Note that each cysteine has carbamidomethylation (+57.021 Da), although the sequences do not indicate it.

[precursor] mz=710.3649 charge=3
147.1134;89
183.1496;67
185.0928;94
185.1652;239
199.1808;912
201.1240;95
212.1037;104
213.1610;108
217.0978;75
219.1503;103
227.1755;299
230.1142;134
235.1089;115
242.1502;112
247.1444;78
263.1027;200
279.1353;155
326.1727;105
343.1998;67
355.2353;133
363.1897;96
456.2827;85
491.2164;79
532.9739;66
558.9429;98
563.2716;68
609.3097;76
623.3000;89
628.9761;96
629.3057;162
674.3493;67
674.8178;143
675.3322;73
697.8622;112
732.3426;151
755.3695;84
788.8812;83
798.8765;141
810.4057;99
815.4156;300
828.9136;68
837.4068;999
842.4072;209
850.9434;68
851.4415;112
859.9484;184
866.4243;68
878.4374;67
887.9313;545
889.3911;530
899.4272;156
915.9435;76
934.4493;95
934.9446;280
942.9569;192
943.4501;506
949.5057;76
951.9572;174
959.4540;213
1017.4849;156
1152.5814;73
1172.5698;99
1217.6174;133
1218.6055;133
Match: LLQTPIDMSLKPNDAESEK [99%]
Modifications: none
Monoisotopic mass: 2128.0722 Da
Order not shown by the fragments: S9-L10, P12-D14, A15-E16, S17-E18
Assignments: 147.11 is y1 | 199.18 is a2 | 201.12 is internal SL | 212.10 is internal PN | 227.18 is b2 | 230.11 is internal QT | 242.15 is internal LQ | 326.17 is internal PID | 343.20 is internal LQT | 355.24 is b3 | 363.19 is y3 | 456.28 is b4 | 563.27 is y5 | 609.31 is y11++ | 674.82 is y12++ | 732.34 is y13++ | 788.88 is y14++ | 837.41 is y15++ | 887.93 is y16++ | 889.39 is y8 | 942.96 is y17-H2O++ | 943.45 is y17-NH3++ | 951.96 is y17++ | 1017.48 is y9 | 1217.62 is y11

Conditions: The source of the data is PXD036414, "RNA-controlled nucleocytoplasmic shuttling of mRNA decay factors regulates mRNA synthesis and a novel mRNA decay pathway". Organism(s): Saccharomyces cerevisiae. The study asks how nucleocytoplasmic shuttling of the yeast mRNA decay factor Xrn1, imported by the karyopherin Kap120 through two nuclear localization sequences, controls mRNA synthesis and decay. Proteomics runs profile the interactome of FLAG-tagged Xrn1 purified from yeast. Enzymatic digestion was performed using trypsin. Instrument: Q Exactive (fragmentation by HCD).